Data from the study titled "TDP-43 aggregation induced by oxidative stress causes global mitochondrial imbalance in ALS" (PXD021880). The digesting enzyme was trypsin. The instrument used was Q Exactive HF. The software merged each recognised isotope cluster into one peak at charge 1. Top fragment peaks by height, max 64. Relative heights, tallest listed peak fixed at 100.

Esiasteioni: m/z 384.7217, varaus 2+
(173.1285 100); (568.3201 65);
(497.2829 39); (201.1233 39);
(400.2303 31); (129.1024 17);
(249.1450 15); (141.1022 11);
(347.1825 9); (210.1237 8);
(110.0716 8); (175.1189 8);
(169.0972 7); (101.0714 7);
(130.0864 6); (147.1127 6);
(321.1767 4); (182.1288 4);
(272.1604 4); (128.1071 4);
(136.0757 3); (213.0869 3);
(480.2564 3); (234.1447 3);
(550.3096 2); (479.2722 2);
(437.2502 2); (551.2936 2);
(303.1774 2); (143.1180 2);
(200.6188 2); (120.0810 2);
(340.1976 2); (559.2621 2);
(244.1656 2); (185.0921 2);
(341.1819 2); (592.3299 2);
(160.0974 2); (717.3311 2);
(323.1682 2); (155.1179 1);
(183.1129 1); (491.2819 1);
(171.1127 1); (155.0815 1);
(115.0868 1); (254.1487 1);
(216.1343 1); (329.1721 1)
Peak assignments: 175.1189 [y(1)] | 303.1774 [y(3)] | 400.2303 [y(4)] | 200.6188 [y(4)++] | 497.2829 [y(5)] | 249.1450 [y(5)++] | 568.3201 [y(6)] | 201.1233 [b(2)] | 272.1604 [b(3)] | 480.2564 [y(5)-NH3] | 551.2936 [y(6)-NH3] | 183.1129 [b(2)-H2O] | 254.1487 [b(3)-H2O] | 173.1285 [a(2)] | 244.1656 [a(3)] | 141.1022 [int AP-CO] | 143.1180 [int VA-CO] | 155.0815 [int PG] | 169.0972 [int AP] | 171.1127 [int VA]
Putative peptide: TVAPPGAR
Probability: 99%
Alternatives: none found
Modified residues: none; Error: -0.2 ppm; Bonds covered: 5 of 7; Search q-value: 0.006; Observed mass: 767.429 Da